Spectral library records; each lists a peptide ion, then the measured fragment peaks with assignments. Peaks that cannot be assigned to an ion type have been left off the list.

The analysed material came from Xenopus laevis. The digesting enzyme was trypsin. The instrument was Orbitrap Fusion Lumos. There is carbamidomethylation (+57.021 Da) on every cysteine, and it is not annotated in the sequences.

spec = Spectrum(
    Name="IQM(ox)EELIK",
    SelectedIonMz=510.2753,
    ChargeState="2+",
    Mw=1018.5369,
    peakList={102.055: (22, "immonium E"), 129.102: (41, "y1-H2O"), 130.086: (32, "y1-NH3"), 147.113: (100, "y1"), 214.155: (9, "a2"), 215.139: (8, "EL-CO internal"), 225.123: (43, "b2-NH3"), 242.150: (83, "b2"), 243.133: (10, "EL internal"), 260.197: (29, "y2"), 373.281: (14, "y3"), 406.127: (11, "M(ox)EE internal"), 444.730: (13, "y7-H2O++"), 502.323: (9, "y4"), 519.212: (12, "M(ox)EEL internal"), 631.366: (20, "y5"), 714.402: (26, "y6-CH4SO"), 778.399: (53, "y6"), 889.437: (14, "y7-NH3"), 906.462: (15, "y7")}
)
Confidence: 99%